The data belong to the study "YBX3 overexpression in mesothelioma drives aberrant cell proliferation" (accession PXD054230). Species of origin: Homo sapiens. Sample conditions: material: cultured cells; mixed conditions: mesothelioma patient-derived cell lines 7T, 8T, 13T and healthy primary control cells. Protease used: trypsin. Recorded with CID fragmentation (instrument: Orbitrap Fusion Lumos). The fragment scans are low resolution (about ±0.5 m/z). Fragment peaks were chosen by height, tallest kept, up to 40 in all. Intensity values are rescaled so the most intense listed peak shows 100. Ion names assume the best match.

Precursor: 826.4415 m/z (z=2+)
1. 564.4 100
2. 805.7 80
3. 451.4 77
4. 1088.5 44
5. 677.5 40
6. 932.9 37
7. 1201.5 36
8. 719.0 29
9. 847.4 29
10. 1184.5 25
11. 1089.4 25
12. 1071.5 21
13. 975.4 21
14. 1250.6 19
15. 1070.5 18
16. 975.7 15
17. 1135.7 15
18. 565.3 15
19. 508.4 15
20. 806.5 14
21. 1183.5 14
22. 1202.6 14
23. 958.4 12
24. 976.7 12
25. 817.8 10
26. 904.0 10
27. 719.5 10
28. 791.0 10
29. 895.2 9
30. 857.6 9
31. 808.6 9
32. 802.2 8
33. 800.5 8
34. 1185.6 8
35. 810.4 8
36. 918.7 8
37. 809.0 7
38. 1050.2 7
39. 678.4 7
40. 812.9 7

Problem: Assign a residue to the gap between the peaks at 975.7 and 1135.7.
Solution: The step is 160.0; cysteine (C) with carbamidomethylation has residue mass 160.0 and matches it.

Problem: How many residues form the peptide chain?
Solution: 11 residues long.

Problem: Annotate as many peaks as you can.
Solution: y1 at 451.4, y2 at 564.4, y2 isotope at 565.3, y3 at 677.5, y3 isotope at 678.4, y9++ at 719.0, y4 at 805.7, y4 isotope at 806.5, b7 at 847.4, y5 at 918.7, b8-NH3 at 958.4, b8 at 975.4, y6 at 975.7, y6 isotope at 976.7, b9-H2O at 1070.5, b9-NH3 at 1071.5, b9 at 1088.5, b9 isotope at 1089.4, y7 at 1135.7, b10-H2O at 1183.5, b10-NH3 at 1184.5, b10-NH3 isotope at 1185.6, b10 at 1201.5, b10 isotope at 1202.6, y8 at 1250.6

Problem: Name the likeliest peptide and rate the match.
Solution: NTWDC[Carbamidomethyl]GLQILK[TMTpro]
ID confidence: 99%
Other contenders: none in contention

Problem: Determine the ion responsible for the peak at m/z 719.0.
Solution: The annotation at m/z 719.0 is y9++, which stands for the last 9 residues (WDCGLQILK), charge 2+.